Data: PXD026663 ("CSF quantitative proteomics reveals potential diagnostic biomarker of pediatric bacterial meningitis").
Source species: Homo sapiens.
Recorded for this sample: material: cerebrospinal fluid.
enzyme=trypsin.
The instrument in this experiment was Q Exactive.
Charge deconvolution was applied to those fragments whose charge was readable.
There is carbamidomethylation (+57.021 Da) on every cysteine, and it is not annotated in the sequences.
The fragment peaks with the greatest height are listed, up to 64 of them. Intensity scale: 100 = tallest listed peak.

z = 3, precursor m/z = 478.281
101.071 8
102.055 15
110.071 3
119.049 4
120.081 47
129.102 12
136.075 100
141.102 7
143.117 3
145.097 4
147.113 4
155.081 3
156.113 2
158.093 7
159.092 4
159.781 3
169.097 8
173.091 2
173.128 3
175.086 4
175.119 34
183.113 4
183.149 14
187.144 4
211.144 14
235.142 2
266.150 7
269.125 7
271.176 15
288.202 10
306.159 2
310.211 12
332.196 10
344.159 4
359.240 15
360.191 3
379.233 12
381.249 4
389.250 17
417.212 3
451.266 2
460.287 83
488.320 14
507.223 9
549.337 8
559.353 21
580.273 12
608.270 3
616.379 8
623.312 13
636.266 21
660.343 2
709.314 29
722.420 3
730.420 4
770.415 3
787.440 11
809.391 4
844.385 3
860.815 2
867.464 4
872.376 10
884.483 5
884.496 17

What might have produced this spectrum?
1) PAPLVAPGNQVTLR (prob. 99%)

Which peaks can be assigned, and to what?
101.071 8 Imm-Q
102.055 15 unknown
110.071 3 unknown
119.049 4 unknown
120.081 47 unknown
129.102 12 unknown
136.075 100 unknown
141.102 7 a(2)
143.117 3 unknown
145.097 4 unknown
147.113 4 unknown
155.081 3 unknown
156.113 2 unknown
158.093 7 y(1)-NH3
159.092 4 unknown
159.781 3 unknown
169.097 8 b(2)
173.091 2 unknown
173.128 3 unknown
175.086 4 unknown
175.119 34 y(1)
183.113 4 unknown
183.149 14 unknown
187.144 4 unknown
211.144 14 unknown
235.142 2 unknown
266.150 7 b(3)
269.125 7 int PGN
271.176 15 y(2)-NH3
288.202 10 y(2)
306.159 2 unknown
310.211 12 int PLV
332.196 10 unknown
344.159 4 unknown
359.240 15 unknown
360.191 3 unknown
379.233 12 b(4)
381.249 4 int APLV
389.250 17 y(3)
417.212 3 unknown
451.266 2 unknown
460.287 83 b(5)-H2O
488.320 14 y(4)
507.223 9 unknown
549.337 8 b(6)
559.353 21 unknown
580.273 12 unknown
608.270 3 unknown
616.379 8 y(5)
623.312 13 unknown
636.266 21 unknown
660.343 2 unknown
709.314 29 unknown
722.420 3 unknown
730.420 4 y(6)
770.415 3 y(7)-NH3
787.440 11 y(7)
809.391 4 unknown
844.385 3 unknown
860.815 2 unknown
867.464 4 y(8)-NH3
872.376 10 unknown
884.483 5 unknown
884.496 17 y(8)

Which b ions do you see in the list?
b2, b3, b4 and b6.